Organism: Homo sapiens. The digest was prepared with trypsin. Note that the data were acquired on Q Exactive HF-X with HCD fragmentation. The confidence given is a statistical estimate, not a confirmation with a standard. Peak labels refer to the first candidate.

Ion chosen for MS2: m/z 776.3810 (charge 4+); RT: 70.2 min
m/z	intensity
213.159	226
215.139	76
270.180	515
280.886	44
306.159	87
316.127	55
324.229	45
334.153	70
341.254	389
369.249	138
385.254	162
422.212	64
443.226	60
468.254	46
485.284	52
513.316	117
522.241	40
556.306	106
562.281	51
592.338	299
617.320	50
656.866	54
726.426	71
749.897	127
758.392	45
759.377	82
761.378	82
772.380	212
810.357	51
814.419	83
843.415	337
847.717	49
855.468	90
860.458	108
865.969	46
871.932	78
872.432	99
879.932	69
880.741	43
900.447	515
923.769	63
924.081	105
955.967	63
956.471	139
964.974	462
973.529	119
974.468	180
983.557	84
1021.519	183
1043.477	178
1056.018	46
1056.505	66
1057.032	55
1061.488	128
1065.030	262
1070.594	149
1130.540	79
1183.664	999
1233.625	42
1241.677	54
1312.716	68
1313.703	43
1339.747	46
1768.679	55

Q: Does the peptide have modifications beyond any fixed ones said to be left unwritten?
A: Modifications to report: none.

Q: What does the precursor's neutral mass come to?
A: Using (m/z − 1.00728) × 4, the mass is 3101.495 Da.

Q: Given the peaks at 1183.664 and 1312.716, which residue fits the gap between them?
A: The difference is 129.052, which corresponds to glutamate (E), residue mass 129.043.

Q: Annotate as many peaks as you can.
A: 385.254 is y(3), 513.316 is y(4), 726.426 is y(6), 855.468 is y(7), 983.557 is y(8), 1070.594 is y(9), 1183.664 is y(10), 592.338 is y(10)^2+, 1312.716 is y(11), 656.866 is y(11)^2+, 749.897 is y(12)^2+, 814.419 is y(13)^2+, 871.932 is y(14)^2+, 900.447 is y(15)^2+, 964.974 is y(16)^2+, 1021.519 is y(17)^2+, 1065.030 is y(18)^2+, 1130.540 is y(19)^2+, 443.226 is b(5), 556.306 is b(6), 772.380 is b(8), 843.415 is b(9), 422.212 is b(9)^2+, 974.468 is b(10), 1061.488 is b(11), 955.967 is y(16)-H2O^2+, 956.471 is y(16)-NH3^2+, 1056.018 is y(18)-H2O^2+, 1056.505 is y(18)-NH3^2+, 1043.477 is b(11)-H2O, 522.241 is b(11)-H2O^2+, 316.127 is int. EW, 872.432 is y(14)^2+ M+1

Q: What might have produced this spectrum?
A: KEGGALSEAMSLEGDEWELSKENVQPLR
Certainty: confident
Probable co-eluting peptide: VLGVPIIVQASQAEK (2+), giving 213.159 is b(2), 270.180 is b(3), 369.249 is b(4), 562.281 is y(5), 761.378 is y(7), 973.529 is y(9), 1339.747 is y(13)